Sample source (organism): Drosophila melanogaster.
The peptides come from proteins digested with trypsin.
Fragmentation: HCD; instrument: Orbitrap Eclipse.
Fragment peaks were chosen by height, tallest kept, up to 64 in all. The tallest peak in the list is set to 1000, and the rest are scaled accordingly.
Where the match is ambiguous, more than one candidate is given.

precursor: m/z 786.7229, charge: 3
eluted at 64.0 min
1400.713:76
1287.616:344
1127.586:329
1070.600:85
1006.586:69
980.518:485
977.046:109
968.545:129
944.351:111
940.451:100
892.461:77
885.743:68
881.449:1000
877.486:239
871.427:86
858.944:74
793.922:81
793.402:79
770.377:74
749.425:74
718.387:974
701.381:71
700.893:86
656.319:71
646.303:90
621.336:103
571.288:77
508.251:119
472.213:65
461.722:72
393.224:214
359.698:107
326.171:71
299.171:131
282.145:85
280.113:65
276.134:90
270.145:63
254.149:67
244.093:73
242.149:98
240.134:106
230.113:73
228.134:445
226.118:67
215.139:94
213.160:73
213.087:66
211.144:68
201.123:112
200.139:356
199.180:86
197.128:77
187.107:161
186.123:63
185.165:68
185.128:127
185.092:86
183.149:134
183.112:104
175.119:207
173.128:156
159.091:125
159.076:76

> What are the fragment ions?
159.076 AS internal | 173.128 SL-28 internal | 175.119 y1 | 183.112 SL-18 internal | 183.149 PL-28 internal | 185.128 LA internal | 200.139 a2 | 201.123 SL internal | 211.144 PL internal | 228.134 b2 | 230.113 GAT internal | 282.145 b3-17 | 299.171 b3 | 326.171 PLD internal | 359.698 y6^2 | 393.224 y3 | 508.251 y4 | 571.288 b7 | 621.336 y5 | 718.387 y6 | 770.377 b10 | 871.427 b11 | 881.449 y7 | 940.451 b12-18 | 980.518 y8 | 1127.586 y9 | 1287.616 y10 | 1400.713 y11

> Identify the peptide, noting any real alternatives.
NLASGGAAGATSLC[Carbamidomethyl]FVYPLDFAR (99%)